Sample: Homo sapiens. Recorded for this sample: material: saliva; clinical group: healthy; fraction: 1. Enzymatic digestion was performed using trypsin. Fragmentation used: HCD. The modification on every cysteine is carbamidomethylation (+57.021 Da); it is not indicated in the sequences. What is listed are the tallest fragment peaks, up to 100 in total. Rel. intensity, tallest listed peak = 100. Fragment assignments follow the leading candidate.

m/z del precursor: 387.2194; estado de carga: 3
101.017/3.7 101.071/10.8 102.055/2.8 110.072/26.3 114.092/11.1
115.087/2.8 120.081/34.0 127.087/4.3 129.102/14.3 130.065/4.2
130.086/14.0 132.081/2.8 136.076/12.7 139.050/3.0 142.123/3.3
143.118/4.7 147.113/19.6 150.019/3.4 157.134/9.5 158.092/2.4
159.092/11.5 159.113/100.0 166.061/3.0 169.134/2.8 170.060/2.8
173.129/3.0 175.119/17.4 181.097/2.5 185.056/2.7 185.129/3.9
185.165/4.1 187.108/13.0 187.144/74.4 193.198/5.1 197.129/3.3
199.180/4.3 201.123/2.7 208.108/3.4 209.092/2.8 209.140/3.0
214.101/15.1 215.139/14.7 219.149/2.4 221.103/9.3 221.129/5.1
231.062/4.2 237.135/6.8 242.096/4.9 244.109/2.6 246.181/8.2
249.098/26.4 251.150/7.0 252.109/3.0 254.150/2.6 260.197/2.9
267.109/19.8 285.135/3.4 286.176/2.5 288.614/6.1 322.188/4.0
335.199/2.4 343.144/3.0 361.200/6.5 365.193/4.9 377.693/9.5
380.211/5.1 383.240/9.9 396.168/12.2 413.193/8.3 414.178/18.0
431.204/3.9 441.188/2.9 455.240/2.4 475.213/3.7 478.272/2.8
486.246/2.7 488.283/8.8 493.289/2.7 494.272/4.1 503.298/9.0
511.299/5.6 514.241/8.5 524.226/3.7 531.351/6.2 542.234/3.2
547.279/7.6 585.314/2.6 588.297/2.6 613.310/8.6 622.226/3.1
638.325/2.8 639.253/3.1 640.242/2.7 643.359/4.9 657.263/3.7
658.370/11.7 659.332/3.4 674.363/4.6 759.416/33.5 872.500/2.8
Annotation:
y1 +K	147.113
y2 +V	246.181
y3 +H	383.240
y4 +Q	511.299
y5 +F	658.370
y6 +T	759.416
y6^2+	380.211
y7 +L	872.500
b2 +SV	187.108
y1-H2O	129.102
y1-NH3	130.086
y4-H2O	493.289
y4-NH3	494.272
y8-H2O^2+	478.272
a2	159.113
int(QHV)	365.193
int(FQH)	413.193
int(TFQH)	514.241
immonium Q	101.071
immonium H	110.072
immonium F	120.081
Possible sequences:
1) SVTLTFQHVK	almost certain
Error: -2.9 ppm
Share of listed intensity explained: 40%
Bonds covered: 8 of 9